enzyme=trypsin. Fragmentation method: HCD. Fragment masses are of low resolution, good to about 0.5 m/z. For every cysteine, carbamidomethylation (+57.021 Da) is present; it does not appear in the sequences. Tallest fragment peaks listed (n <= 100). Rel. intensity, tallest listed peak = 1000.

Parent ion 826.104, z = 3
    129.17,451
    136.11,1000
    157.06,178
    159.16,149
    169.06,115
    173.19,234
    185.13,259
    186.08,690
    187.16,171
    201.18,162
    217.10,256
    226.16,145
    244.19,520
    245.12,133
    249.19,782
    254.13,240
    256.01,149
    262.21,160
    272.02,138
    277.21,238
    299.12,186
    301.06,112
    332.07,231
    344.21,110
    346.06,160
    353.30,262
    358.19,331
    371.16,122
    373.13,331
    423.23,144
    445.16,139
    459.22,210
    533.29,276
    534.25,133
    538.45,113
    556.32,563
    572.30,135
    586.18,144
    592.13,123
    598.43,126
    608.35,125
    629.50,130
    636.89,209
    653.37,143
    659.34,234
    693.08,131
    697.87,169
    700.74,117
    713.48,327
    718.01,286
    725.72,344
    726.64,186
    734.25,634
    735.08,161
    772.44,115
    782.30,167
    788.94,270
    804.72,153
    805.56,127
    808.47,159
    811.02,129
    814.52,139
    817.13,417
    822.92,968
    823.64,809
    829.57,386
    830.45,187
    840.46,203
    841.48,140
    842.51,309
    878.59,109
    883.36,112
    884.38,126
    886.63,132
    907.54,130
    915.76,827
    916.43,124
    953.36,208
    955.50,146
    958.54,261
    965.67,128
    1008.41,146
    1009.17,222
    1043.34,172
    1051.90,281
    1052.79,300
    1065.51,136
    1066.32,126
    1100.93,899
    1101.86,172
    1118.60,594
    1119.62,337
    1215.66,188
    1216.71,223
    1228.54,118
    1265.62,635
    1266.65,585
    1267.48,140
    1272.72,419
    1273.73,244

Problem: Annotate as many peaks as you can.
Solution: 129.17 -> y1-H2O, 136.11 -> imm(Y), 226.16 -> y2-H2O, 244.19 -> y2, 249.19 -> a2, 277.21 -> b2, 358.19 -> y3, 608.35 -> y10 2+, 636.89 -> y11 2+, 713.48 -> y6, 734.25 -> y20 3+, 822.92 -> y14 2+, 842.51 -> y7, 915.76 -> y16 2+, 955.50 -> y8, 1100.93 -> y20 2+, 1118.60 -> y9, 1119.62 -> y9 isotope, 1215.66 -> y10, 1272.72 -> y11, 1273.73 -> y11 isotope

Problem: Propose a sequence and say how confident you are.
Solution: LYPSSVGQPFQGPYLEINKNPK
Posterior probability: 0.99

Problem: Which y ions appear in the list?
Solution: y2, y3, y6, y7, y8, y9, y10, y11, y14, y16 and y20.

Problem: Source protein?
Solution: Unconventional myosin-Ib (MYO1B, A0A8D0SUA8), residues 954 to 975 (not unique: other genes encoding it, 7).

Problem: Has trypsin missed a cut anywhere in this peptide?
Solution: Missed cleavages: 1; C-terminal to K19.